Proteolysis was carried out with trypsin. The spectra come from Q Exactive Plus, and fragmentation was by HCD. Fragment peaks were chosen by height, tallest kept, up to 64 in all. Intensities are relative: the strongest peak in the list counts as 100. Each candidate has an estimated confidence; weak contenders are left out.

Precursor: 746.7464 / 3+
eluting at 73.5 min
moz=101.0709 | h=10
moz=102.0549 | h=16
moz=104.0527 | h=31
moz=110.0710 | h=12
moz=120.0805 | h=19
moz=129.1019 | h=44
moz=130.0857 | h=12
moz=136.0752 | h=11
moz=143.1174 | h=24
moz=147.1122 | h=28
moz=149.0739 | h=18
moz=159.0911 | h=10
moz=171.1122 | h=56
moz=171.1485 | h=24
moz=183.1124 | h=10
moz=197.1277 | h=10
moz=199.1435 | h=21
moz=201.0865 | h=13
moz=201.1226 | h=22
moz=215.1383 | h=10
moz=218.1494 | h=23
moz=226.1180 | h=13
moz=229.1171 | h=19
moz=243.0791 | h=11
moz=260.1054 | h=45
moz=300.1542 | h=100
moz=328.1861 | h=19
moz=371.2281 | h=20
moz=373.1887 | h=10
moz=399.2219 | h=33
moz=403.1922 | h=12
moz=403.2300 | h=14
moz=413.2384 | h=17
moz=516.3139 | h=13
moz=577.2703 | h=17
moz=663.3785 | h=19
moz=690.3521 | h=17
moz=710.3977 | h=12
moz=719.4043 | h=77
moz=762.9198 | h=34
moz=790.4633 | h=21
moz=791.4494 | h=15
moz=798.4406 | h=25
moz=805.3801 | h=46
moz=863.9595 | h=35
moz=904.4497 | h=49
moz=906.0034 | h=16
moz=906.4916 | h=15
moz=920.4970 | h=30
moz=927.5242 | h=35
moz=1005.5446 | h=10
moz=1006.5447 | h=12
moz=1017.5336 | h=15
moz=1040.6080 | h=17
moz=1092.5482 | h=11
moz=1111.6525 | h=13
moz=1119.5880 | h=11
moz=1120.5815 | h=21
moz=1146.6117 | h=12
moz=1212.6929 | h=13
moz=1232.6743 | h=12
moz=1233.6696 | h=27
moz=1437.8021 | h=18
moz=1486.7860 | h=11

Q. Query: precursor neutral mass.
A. Evaluating 3 × (m/z − 1.00728) gives 2237.217 Da.

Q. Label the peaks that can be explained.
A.
300.1542 b3+
719.4043 y14++
171.1122 b2+
129.1019 y1-H2O+
927.5242 y9+
863.9595 y17++
762.9198 y15++
399.2219 b4+
104.0527 immonium M
920.4970 y18++
147.1122 y1+
798.4406 y16++
143.1174 a2+
218.1494 y2+
201.1226 y2-NH3+
790.4633 y8+
371.2281 a4+
229.1171 EV internal
1437.8021 y14+
1040.6080 y10+
413.2384 AEVI internal
102.0549 immonium E
226.1180 PQ internal
1111.6525 y11+
201.0865 AE internal
1212.6929 y12+
710.3977 y14-H2O++
110.0710 immonium H
130.0857 y1-NH3+
197.1277 TL-H2O internal
101.0709 immonium Q
215.1383 TL internal

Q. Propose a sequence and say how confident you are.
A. VAEVIMASPQTAIHSSIATLAK
Confidence in the match: 99%

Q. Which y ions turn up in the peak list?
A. y1, y2, y8, y9, y10, y11, y12, y14, y15, y16, y17 and y18.

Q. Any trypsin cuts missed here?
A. It has none.

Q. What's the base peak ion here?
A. m/z: 300.1542 | Ion: b3+ | Description: the first 3 residues (VAE), charge 1+